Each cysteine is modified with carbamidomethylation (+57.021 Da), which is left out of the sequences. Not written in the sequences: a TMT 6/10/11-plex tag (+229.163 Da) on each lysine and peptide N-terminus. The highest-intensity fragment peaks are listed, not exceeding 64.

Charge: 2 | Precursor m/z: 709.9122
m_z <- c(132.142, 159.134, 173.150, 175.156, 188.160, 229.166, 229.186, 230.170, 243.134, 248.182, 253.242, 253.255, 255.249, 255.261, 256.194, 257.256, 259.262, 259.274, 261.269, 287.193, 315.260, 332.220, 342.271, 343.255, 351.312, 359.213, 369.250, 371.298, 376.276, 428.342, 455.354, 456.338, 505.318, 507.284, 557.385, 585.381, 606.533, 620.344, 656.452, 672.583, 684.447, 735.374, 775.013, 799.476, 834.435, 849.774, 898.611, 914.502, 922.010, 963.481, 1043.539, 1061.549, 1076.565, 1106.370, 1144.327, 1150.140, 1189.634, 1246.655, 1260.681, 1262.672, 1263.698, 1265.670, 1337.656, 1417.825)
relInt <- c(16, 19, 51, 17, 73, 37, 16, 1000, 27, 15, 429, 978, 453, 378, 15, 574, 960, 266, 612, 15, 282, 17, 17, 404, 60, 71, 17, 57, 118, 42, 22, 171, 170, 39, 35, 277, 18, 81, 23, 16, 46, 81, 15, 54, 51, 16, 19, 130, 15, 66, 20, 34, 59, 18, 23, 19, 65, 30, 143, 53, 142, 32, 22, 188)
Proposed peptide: IIDLDDEK, 99%
Elemental formula: C57[13C]8H109N11[15N]2O21
Calculated mass: 1417.8070 Da
Share of listed intensity explained: 30%
Bonds covered: 6 of 7
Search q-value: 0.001
Protein match: Novel STAND NTPase 3 domain-containing protein (MGAL_10B004349, A0A8B6C9N2)
Location: 148-155
Species: Mytilus galloprovincialis
Fragment annotation:
230.170,cleaved tag
315.260,a1
343.255,b1
376.276,y1
428.342,a2
456.338,b2
505.318,y2
620.344,y3
656.452,a4
684.447,b4
735.374,y4
799.476,b5
914.502,b6
963.481,y6
1043.539,b7
1076.565,y7

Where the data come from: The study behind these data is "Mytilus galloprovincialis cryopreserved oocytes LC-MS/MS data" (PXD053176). The sample was taken from Mytilus galloprovincialis. Conditions of this sample: material: oocytes; multiplexed conditions: seawater control, DMSO 1.5 M, ethylene glycol 1.5 M, each cryoprotectant with flash freezing or monitored slow freezing; fraction: 2. Protease: trypsin. MS used: LTQ Orbitrap Elite.